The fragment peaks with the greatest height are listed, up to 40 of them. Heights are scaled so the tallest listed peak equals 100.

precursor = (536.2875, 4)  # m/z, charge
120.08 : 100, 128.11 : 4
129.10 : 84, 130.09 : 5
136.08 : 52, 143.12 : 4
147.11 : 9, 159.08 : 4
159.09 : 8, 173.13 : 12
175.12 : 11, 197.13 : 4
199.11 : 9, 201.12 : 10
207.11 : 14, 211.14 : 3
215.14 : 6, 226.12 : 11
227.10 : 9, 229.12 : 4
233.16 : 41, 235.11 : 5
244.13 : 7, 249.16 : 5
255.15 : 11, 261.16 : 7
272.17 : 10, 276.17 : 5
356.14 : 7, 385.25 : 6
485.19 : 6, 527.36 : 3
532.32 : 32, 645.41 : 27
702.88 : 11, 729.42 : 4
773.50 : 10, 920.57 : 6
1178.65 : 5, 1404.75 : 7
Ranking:
  FIYADKPEEEFKIFLPR [high]
Modifications: none; Chemical formula: C104H152N22O27; Theoretical neutral mass: 2141.1197 Da; Precursor error: +0.5 ppm; Matched intensity: 69%; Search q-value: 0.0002; From protein: Protease II (ptrB, Q73KS7); Species: Treponema denticola; Stretches of unproven order: F1-I2, Y3-K6, P7-E8
Peaks accounted for:
mz,ion
120.08,immonium F
136.08,immonium Y
175.12,y1
199.11,int(PE-CO)
207.11,int(YA-CO)
211.14,int(LP)
227.10,int(PE)
233.16,a2
235.11,int(YA)
244.13,int(DK)
255.15,y2-NH3
261.16,b2
272.17,y2
276.17,int(FK)
356.14,int(PEE)
385.25,y3
485.19,int(PEEE)
532.32,y4
645.41,y5
702.88,y11^2
773.50,y6
920.57,y7
1178.65,y9
1404.75,y11

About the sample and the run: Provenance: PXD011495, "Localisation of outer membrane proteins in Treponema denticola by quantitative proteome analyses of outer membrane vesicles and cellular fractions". Sample: Treponema denticola ATCC 35405. Sample conditions: strain: ATCC 35405. The protease here was trypsin. The instrument was Q Exactive.